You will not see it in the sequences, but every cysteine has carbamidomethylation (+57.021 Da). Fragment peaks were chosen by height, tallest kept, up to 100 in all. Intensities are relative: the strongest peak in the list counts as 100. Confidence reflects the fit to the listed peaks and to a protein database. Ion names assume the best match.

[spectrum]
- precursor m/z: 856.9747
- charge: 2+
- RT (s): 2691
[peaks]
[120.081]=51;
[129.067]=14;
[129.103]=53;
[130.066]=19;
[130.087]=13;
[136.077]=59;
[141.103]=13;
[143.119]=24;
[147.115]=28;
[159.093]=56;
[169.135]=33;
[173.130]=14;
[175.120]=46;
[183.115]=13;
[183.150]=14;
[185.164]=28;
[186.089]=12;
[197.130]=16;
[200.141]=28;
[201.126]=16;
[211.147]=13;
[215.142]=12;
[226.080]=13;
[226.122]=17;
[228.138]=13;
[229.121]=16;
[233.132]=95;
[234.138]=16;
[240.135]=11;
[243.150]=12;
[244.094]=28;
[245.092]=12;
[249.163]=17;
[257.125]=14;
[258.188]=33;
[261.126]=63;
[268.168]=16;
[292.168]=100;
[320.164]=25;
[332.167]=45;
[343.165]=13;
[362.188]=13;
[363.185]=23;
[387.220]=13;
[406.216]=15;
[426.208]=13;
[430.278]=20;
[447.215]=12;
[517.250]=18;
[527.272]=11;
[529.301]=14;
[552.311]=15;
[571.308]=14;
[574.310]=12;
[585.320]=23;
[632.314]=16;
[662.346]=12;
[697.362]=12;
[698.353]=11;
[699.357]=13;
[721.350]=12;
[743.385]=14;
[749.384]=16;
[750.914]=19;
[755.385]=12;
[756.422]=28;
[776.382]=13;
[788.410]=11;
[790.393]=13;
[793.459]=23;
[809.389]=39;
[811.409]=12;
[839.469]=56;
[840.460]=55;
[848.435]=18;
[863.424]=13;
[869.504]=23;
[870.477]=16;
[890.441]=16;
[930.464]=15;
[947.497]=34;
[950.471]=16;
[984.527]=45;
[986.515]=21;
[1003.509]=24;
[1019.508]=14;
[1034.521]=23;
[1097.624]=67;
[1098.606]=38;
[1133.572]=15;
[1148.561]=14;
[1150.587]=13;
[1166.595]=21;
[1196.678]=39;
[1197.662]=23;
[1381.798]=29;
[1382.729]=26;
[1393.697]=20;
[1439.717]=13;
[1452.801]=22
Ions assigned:
147.115  y1
387.220  y3
529.301  y5
756.422  y7
869.504  y8
984.527  y9
1097.624  y10
1196.678  y11
1452.801  y14
261.126  b2
332.167  b3
517.250  b5
129.103  y1-H2O
130.087  y1-NH3
552.311  b6-CH4SO
233.132  a2
257.125  internal AGQ
Possible identities:
- M[Oxidation]IAGQVLDINLAAE[Methyl]PK (confidence 85%)
- none of these (confidence 15%)
Modifications: oxidation on M1 and methylation on E14
Chemical formula: C75H129N19O24S
Calculated mass: 1711.9179 Da
Precursor mass error: +9.9 ppm
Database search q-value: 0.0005
Protein: Heterogeneous nuclear ribonucleoproteins C1/C2 (HNRNPC, P07910)
Position in protein: 74-89
Protein's organism: Homo sapiens
Order not shown by the fragments: M1-I2, G4-Q5, N10-L11, E14-P15

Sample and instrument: Sample organism: Homo sapiens. The sample: material: kidney biopsy, formalin-fixed paraffin-embedded; clinical group: focal segmental glomerulosclerosis (children). Proteins were cut into peptides with trypsin. The instrument in this experiment was Q Exactive HF; ions were fragmented by HCD.